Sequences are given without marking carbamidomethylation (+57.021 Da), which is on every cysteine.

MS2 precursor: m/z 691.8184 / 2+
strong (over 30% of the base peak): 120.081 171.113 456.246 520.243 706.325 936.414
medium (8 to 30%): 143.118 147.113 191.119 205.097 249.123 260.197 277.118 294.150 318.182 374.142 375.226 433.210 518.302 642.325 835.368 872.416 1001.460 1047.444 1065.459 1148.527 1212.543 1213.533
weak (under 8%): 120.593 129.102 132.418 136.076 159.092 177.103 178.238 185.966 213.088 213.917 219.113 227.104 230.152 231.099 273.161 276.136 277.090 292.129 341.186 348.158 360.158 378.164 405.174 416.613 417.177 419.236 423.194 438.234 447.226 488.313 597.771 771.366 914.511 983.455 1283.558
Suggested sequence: VAFETEWPEM[+15.9949]K, 99%
Monoisotopic mass: 1381.6224 Da
Intensity explained: 78%
Backbone bonds with an ion: 10 of 10
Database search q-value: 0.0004
Protein: glutathione transferase (LOC113497263, A0A7E5VWQ0)
Species: Trichoplusia ni
Precursor neutral mass: 1381.622 Da
Order not shown by the fragments: none
What each peak is: [(520.243, "y4"), (936.414, "y7"), (120.081, "immonium F"), (706.325, "y5"), (456.246, "y4-CH4SO"), (171.113, "b2"), (872.416, "y7-CH4SO"), (1148.527, "y9-CH4SO"), (1065.459, "y8"), (143.118, "a2"), (277.118, "y2-NH3"), (294.150, "y2"), (1001.460, "y8-CH4SO"), (835.368, "y6"), (318.182, "b3"), (374.142, "int. PEM[+15.9949]"), (1212.543, "y9"), (147.113, "y1"), (191.119, "int. AF-CO"), (642.325, "y5-CH4SO"), (1047.444, "y8-H2O"), (159.092, "immonium W"), (129.102, "y1-H2O"), (447.226, "b4"), (219.113, "int. AF"), (1283.558, "y10"), (213.088, "int. ET-H2O"), (597.771, "y9-H2O++"), (230.152, "y2-CH4SO"), (771.366, "y6-CH4SO"), (423.194, "y3"), (417.177, "int. TEW"), (227.104, "int. PE"), (348.158, "int. AFE"), (231.099, "int. ET")]

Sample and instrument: Species in the dataset: Spodoptera frugiperda and Trichoplusia ni. Digest: trypsin. Multiply charged fragments may be listed at their singly charged m/z, since the data were charge-deconvoluted.